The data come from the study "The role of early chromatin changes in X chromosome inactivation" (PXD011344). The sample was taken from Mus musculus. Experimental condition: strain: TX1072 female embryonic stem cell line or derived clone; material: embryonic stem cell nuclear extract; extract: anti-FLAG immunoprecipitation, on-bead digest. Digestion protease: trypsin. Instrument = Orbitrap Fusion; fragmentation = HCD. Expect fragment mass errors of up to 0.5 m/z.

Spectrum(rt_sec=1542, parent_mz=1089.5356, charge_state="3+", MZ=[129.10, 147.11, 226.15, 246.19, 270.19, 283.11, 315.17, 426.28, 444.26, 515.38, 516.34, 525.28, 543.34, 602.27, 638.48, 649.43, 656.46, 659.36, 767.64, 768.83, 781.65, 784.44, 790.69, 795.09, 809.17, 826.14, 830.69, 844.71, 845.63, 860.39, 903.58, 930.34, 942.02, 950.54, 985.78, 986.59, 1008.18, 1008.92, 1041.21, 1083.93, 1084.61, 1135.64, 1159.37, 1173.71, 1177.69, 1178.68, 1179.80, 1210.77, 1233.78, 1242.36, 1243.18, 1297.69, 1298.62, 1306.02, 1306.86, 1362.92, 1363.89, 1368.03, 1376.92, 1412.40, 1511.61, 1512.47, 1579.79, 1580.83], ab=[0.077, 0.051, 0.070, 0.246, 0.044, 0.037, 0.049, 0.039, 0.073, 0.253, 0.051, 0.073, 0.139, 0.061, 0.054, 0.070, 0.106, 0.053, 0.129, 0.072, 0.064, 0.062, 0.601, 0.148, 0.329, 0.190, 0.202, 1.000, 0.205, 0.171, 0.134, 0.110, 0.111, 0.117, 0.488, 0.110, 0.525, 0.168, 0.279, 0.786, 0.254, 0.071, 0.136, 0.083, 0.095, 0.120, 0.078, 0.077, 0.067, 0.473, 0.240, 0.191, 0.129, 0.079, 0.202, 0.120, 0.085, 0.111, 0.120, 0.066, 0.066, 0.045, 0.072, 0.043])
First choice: ATAAEVLKHQEETAHAPGQPLHCSTGSPGDVK 0.99
Chemical formula: C138H220N42O48S | Calculated monoisotopic mass: 3265.5786 Da | Precursor neutral mass: 3265.585 Da
What each peak is: y1-18 (129.10), y1 (147.11), b3-18 (226.15), y2 (246.19), b4 (315.17), b5-18 (426.28), b5 (444.26), y5 (515.38), y5 M+1 (516.34), b6 (543.34), y6 (602.27), b7-18 (638.48), y13^2 (649.43), b7 (656.46), y7 (659.36), y16-18^2 (781.65), b8 (784.44), y16^2 (790.69), b15^2 (809.17), y17^2 (826.14), b16^2 (844.71), b9-18 (903.58), y19^2 (930.34), y27^3 (942.02), y10 (950.54), b19^2 (985.78), b30^3 (1008.18), y29^3 (1008.92), b31^3 (1041.21), precursor-18^3 (1083.93), b22^2 (1159.37), y23^2 (1173.71), b11 (1178.68), b11 M+1 (1179.80), b23^2 (1210.77), y24^2 (1242.36), y13 (1297.69), y13 M+1 (1298.62), y25^2 (1306.02), y26^2 (1362.92), b27^2 (1376.92), y27^2 (1412.40), b30^2 (1511.61), y16 (1579.79), y16 M+1 (1580.83)